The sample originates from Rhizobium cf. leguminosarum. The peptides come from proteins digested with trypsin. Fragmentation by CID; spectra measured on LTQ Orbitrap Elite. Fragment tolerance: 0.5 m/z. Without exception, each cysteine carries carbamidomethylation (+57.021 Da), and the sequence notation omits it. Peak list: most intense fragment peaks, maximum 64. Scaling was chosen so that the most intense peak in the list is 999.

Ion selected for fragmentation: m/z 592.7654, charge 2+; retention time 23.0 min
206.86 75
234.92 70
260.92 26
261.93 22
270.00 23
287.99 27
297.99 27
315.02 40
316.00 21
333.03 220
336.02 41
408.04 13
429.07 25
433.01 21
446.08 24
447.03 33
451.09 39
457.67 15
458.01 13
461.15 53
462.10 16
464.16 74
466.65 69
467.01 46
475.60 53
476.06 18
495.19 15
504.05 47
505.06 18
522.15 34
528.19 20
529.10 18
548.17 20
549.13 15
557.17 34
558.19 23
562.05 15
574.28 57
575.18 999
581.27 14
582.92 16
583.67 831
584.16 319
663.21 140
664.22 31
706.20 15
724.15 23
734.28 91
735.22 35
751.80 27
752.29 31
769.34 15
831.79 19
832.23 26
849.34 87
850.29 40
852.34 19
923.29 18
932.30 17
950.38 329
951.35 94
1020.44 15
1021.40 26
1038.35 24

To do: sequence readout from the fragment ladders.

The uncharged mass of the precursor at m/z 592.7654 (2+) is 1183.516 Da.

y series (read from the C-terminus; start 19.018, water plus a proton):
y? 333.03: +314.01 = maybe K/Q + W; order not shown
y? 461.15: +128.12 = K/Q
y? 663.21: +202.06 = maybe A + M, or D + S, or T + T; order not shown
y? 734.28: +71.07 = A
y? 849.34: +115.06 = D
y? 950.38: +101.04 = T
End of the y ladder to MH+: 234.14 = maybe A + Y, or F + S, or H + P, or M(+15.99) + S; order not shown

Reading from the N-terminal end, the b series starts at a proton (1.007):
b2 234.92: +233.91 = maybe A + Y, or F + S, or H + P, or M(+15.99) + S; order not shown
b3 336.02: +101.10 = T
b4 451.09: +115.07 = D
b5 522.15: +71.06 = A
b7 724.15: +202.00 = maybe A + M, or D + S, or T + T; order not shown
b9 923.29: +199.14 = maybe A + K/Q; order not shown
b10 1038.35: +115.06 = D
How far from the last b ion to MH+ minus water? 128.16 = K/Q

b 923.29 plus y 333.03 differs from the neutral mass plus two protons by 70.79 = A

From these steps alone: [gap 233.91]TDA[gap 202.00](K/Q)AD(K/Q).

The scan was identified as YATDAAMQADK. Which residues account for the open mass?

YA weighs 234.100, for the gap of 233.91.
AM weighs 202.078, for the gap of 202.00.
Total: 1183.518 Da calculated, 1183.516 Da from the precursor.

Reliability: near certain
Annotation:
234.92  b2
315.02  y3-H2O
333.03  y3
336.02  b3
433.01  b4-H2O
451.09  b4
461.15  y4
462.10  y4 isotope
475.60  y9 2+
504.05  b5-H2O
505.06  b5-H2O isotope
522.15  b5
574.28  y5-H2O
575.18  b6-H2O or y5-NH3
583.67  prec-H2O 2+
663.21  y6
664.22  y6 isotope
724.15  b7
734.28  y7
735.22  y7 isotope
832.23  y8-NH3
849.34  y8
850.29  y8 isotope
923.29  b9
950.38  y9
951.35  y9 isotope
1038.35  b10